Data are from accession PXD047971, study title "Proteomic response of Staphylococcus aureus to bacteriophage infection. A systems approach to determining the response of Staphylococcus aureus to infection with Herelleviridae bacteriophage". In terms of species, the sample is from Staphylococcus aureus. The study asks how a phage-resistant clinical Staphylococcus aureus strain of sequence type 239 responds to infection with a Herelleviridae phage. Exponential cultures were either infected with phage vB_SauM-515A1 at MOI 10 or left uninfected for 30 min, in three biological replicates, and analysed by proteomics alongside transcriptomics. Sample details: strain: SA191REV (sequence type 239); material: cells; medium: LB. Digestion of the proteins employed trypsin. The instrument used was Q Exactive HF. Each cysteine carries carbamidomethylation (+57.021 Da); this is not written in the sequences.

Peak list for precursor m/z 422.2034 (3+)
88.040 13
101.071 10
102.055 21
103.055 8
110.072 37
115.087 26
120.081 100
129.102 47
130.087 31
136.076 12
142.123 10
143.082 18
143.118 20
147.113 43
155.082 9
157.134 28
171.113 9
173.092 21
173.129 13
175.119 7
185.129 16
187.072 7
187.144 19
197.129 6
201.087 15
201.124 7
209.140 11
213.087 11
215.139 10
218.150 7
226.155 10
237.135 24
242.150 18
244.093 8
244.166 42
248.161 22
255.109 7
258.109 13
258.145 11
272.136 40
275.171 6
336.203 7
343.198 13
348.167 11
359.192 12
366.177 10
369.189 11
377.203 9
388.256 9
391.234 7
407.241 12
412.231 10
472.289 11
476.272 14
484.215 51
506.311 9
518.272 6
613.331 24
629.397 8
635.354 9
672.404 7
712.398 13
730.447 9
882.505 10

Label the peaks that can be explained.
ion	m/z
y1	147.113
y2	244.166
y3	391.234
b2	272.136
b3	369.189
b4	484.215
y1-H2O	129.102
y1-NH3	130.087
y2-H2O	226.155
b2-NH3	255.109
imm. D	88.040
imm. Q	101.071
imm. F	120.081

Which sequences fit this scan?
RDPDFDQFPK
Assignment confidence: 99%
Another precursor seems to contribute: IAAEGLVHVETK (3+), giving b2 185.129, y2 248.161, y3 377.203, y4 476.272, y5 613.331, y6 712.398, y8 882.505